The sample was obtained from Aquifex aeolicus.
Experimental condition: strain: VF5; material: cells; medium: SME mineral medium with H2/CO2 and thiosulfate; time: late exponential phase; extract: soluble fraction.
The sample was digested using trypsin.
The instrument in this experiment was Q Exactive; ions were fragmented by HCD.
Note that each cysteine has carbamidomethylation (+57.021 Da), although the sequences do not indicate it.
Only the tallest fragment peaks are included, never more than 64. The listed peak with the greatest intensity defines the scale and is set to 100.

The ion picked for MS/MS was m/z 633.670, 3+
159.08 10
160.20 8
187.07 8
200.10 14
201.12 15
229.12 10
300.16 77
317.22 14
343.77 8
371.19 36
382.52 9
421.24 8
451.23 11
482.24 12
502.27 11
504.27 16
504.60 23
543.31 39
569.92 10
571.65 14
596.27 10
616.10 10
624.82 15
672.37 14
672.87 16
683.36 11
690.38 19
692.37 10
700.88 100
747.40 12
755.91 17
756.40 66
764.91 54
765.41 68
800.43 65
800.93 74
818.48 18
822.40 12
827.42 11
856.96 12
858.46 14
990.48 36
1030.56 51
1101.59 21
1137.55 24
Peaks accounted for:
317.22	y(3)
543.31	y(5)
690.38	y(6)
818.48	y(7)
1030.56	y(9)
1101.59	y(10)
672.37	y(13)++
700.88	y(14)++
764.91	y(15)++
800.43	y(16)++
856.96	y(17)++
571.65	y(17)+++
187.07	b(2)
300.16	b(3)
371.19	b(4)
827.42	b(17)++
692.37	y(14)-NH3++
755.91	y(15)-H2O++
756.40	y(15)-NH3++
596.27	b(7)-NH3
159.08	a(2)
200.10	int. AQ
201.12	int. DL-CO
229.12	int. DL
502.27	int. KFPE
672.87	y(13)++ isotope
765.41	y(15)++ isotope
800.93	y(16)++ isotope
Interpretation: ADLAQGGGKAPDKFPEAVK
Assignment confidence: confident
Mods: none; Theoretical neutral mass: 1897.9898 Da; Explained intensity: 79%; From protein: Alanine--tRNA ligase (alaS, O67323); Precursor neutral mass: 1897.988 Da